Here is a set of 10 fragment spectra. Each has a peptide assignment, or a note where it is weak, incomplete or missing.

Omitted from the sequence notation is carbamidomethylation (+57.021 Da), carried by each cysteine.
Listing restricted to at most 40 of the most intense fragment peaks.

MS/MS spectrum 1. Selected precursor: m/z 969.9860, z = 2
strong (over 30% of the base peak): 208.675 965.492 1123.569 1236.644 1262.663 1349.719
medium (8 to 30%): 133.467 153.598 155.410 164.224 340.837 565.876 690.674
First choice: ETSNSAIISAPGDYSVTVK
Certainty: 0.60
Alternative assignments: something unlisted - 0.40
Ions assigned: 965.492 = y9; 1123.569 = y11; 1236.644 = y12; 1349.719 = y13

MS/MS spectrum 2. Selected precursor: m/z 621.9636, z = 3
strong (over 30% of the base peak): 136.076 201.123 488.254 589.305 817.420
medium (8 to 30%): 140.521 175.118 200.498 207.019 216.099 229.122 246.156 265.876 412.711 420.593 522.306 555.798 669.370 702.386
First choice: IFM(ox)AEQFYDITNAQR at M+1
Certainty: 0.90
Theoretical neutral mass: 1861.8669 Da
Ions assigned: 589.305 = y5; 136.076 = imm Y; 817.420 = y7; 488.254 = y4; 702.386 = y6; 175.118 = y1; 216.099 = internal-TN

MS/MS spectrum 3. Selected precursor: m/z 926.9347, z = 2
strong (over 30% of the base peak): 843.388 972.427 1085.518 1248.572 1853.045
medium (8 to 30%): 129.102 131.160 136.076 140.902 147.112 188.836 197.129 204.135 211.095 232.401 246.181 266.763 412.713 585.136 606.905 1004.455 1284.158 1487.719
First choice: LGASEFYLEYGDFDVK
Certainty: 0.90
Theoretical neutral mass: 1851.8567 Da
Ions assigned: 972.427 = y8; 1085.518 = y9; 843.388 = y7; 1248.572 = y10; 136.076 = imm Y; 246.181 = y2; 129.102 = y1-H2O; 147.112 = y1

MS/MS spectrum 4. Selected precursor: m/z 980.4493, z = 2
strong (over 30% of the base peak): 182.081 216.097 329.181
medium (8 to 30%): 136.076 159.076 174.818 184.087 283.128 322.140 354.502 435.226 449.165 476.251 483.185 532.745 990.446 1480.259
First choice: TNIFADDNVSSSNAALGTY
Certainty: 0.90
Theoretical neutral mass: 1958.8858 Da
Ions assigned: 216.097 = b2; 329.181 = b3; 182.081 = y1; 283.128 = y2; 322.140 = y3-H2O; 136.076 = imm Y; 990.446 = b9; 159.076 = internal-GT; 435.226 = y4-H2O; 476.251 = b4; 449.165 = internal-FADD

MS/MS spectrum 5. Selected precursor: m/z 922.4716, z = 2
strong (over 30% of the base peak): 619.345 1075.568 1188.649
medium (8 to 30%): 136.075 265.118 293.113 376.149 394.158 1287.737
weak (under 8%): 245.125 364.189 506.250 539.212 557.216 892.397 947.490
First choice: YETYVIN(deam)ELVPFIDK
Certainty: 0.85
Alternative assignments: something unlisted - 0.15
Theoretical neutral mass: 1842.9291 Da
Ions assigned: 619.345 = y5; 1188.649 = y10; 1075.568 = y9; 136.075 = imm Y; 265.118 = a2; 376.149 = b3-H2O; 293.113 = b2; 394.158 = b3; 539.212 = b4-H2O; 364.189 = internal-TYV

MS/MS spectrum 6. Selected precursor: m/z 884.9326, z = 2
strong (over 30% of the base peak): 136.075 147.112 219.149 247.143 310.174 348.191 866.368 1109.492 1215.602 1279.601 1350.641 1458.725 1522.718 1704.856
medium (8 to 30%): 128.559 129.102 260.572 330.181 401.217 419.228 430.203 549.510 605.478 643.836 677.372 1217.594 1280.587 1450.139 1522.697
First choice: FVTAAGITHGM(ox)DELYK
Certainty: 0.90
Theoretical neutral mass: 1767.8502 Da
Ions assigned: 1522.718 = y14; 219.149 = a2; 1109.492 = y9; 310.174 = y2; 1279.601 = y11; 147.112 = y1; 136.075 = imm Y; 1215.602 = y11-CH4SO; 1350.641 = y12; 247.143 = b2; 1458.725 = y14-CH4SO; 348.191 = b3; 129.102 = y1-H2O; 401.217 = b4-H2O; 330.181 = b3-H2O; 419.228 = b4

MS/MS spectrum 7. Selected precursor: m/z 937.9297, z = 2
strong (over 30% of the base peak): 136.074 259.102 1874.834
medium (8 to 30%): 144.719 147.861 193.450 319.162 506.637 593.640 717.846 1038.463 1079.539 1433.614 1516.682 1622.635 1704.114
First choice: SGNVYDSLGEAYLADGDK at M+1
Certainty: 0.60
Alternative assignments: something unlisted - 0.40
Ions assigned: 259.102 = b3; 136.074 = imm Y; 319.162 = y3; 1038.463 = y10; 1516.682 = y14

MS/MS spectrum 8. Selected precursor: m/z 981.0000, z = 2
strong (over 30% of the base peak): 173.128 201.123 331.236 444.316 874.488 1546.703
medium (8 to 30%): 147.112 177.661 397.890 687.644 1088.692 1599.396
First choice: TVVNDNSENLSDEVLALK at M+1
Certainty: 0.90
Theoretical neutral mass: 1958.9797 Da
Ions assigned: 201.123 = b2; 173.128 = a2; 331.236 = y3; 874.488 = y8; 444.316 = y4; 147.112 = y1

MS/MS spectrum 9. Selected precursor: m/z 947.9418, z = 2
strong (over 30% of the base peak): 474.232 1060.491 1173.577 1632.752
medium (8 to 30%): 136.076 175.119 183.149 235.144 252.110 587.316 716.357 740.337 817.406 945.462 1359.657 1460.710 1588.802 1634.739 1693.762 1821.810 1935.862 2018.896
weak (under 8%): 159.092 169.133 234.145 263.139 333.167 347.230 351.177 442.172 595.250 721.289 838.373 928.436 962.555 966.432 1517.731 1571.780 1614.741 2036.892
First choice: YVN(deam)GTWLDQTEIPSDR
Certainty: 0.99
Theoretical neutral mass: 1893.8745 Da
Ions assigned: 474.232 = y4; 1060.491 = y9; 1173.577 = y10; 1632.752 = y14; 235.144 = a2; 945.462 = y8; 1359.657 = y11; 136.076 = imm Y; 817.406 = y7; 587.316 = y5; 716.357 = y6; 175.119 = y1; 1460.710 = y12; 1517.731 = y13; 263.139 = b2; 1614.741 = y14-H2O; 159.092 = imm W; 928.436 = y8-NH3

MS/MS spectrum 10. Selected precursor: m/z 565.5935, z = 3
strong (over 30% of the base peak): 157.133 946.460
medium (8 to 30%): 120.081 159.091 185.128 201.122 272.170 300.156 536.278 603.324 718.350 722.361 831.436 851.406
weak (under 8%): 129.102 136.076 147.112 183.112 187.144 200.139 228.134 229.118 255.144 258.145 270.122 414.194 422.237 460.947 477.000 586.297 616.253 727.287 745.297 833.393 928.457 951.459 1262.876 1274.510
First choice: N(deam)GLQDSEVEWNFQK
Certainty: 0.95
Theoretical neutral mass: 1693.7584 Da
Ions assigned: 120.081 = imm F; 722.361 = y5; 851.406 = y6; 536.278 = y4; 159.091 = imm W; 129.102 = y1-H2O; 147.112 = y1; 258.145 = a3; 727.287 = b7-H2O; 422.237 = y3; 745.297 = b7; 414.194 = b4; 616.253 = b6; 833.393 = y6-H2O

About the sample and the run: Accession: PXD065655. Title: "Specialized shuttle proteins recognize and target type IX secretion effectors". The origin of the sample is Flavobacterium johnsoniae. Proteins were digested with trypsin. Analysis was carried out on Q Exactive Plus. Fragment m/z values are singly charged equivalents where a charge could be assigned, and as recorded otherwise.